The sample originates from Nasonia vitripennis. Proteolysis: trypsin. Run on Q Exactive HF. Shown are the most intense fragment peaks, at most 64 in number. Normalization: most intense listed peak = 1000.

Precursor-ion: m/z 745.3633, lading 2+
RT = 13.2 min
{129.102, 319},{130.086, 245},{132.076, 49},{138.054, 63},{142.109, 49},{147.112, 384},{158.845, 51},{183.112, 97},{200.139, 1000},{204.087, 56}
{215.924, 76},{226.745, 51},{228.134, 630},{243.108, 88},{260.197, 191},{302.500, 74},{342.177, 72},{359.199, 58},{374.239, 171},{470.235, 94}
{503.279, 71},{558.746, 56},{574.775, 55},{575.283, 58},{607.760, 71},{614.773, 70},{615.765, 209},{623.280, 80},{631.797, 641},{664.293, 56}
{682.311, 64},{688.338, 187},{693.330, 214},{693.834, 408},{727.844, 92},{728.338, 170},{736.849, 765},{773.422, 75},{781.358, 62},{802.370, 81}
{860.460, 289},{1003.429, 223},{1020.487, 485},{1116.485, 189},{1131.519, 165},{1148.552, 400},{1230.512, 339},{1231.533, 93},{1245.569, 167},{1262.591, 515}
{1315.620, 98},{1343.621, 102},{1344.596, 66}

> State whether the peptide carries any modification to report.
Yes, modified as follows: carbamidomethylation on C5.

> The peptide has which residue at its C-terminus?
K, lysine.

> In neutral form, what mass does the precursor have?
The expression (m/z − 1.00728) × 2 evaluates to 1488.712 Da.

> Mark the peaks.
147.112  y(1)
260.197  y(2)
374.239  y(3)
503.279  y(4)
773.422  y(6)
860.460  y(7)
1020.487  y(8)
1148.552  y(9)
574.775  y(9)^2
1262.591  y(10)
631.797  y(10)^2
688.338  y(11)^2
228.134  b(2)
342.177  b(3)
470.235  b(4)
1116.485  b(9)
558.746  b(9)^2
1230.512  b(10)
615.765  b(10)^2
1343.621  b(11)
129.102  y(1)-H2O
130.086  y(1)-NH3
1131.519  y(9)-NH3
1245.569  y(10)-NH3
623.280  y(10)-NH3^2
200.139  a(2)
1315.620  a(11)
736.849  parent-NH3^2
243.108  internal NQ

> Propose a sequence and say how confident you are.
NLNQC[Carbamidomethyl]SNRENIK - confident, 98%

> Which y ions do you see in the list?
y1, y2, y3, y4, y6, y7, y8, y9, y10 and y11.

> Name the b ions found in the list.
b2, b3, b4, b9, b10 and b11.